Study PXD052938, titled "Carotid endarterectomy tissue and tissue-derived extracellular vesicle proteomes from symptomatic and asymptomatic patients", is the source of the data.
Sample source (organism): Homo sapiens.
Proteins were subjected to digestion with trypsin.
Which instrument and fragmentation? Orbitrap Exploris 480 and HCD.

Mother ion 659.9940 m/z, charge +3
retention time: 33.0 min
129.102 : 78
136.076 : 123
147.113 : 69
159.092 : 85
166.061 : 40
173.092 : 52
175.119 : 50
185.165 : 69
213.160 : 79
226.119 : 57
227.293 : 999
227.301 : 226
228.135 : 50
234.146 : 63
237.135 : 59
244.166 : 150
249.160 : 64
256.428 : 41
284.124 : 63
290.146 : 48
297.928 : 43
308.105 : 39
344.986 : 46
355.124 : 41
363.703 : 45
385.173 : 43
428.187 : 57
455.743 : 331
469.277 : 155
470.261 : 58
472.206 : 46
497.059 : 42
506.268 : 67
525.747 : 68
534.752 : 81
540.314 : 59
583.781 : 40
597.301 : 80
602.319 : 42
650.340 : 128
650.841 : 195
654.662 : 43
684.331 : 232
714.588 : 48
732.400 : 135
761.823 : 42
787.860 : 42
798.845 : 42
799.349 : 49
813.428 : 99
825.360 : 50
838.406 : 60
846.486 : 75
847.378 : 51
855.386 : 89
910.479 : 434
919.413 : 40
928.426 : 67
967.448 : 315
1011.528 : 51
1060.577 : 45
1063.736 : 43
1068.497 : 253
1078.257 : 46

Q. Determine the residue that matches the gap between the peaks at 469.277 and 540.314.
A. Gap: 71.037 | Match: alanine (A) | Residue mass: 71.037

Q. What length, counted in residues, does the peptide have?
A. It has 18 residues.

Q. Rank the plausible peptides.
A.
#1 RPEVDSPGETPSWAPQPK - 0.99

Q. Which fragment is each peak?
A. 129.10 -> y1-H2O, 147.11 -> y1, 159.09 -> imm(W), 226.12 -> internal-PQ, 237.14 -> b2-NH3, 244.17 -> y2, 284.12 -> internal-PGE, 290.15 -> b5-H2O(2+), 363.70 -> y6(2+), 385.17 -> internal-PGET, 455.74 -> y8(2+), 469.28 -> y4, 506.27 -> y9(2+), 525.75 -> b10-H2O(2+), 534.75 -> b10(2+), 540.31 -> y5, 597.30 -> b5, 684.33 -> b6, 813.43 -> y7, 838.41 -> b8, 910.48 -> y8, 967.45 -> b9, 1011.53 -> y9, 1068.50 -> b10

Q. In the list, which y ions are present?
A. y1, y2, y4, y5, y6, y7, y8 and y9.

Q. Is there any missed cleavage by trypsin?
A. Missed cleavages: none.

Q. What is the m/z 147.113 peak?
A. For m/z 147.113, the assignment is y1: the last residue (K), charge 1+.

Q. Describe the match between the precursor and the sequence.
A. The error is +0.5 ppm, given a calculated m/z of 659.9937.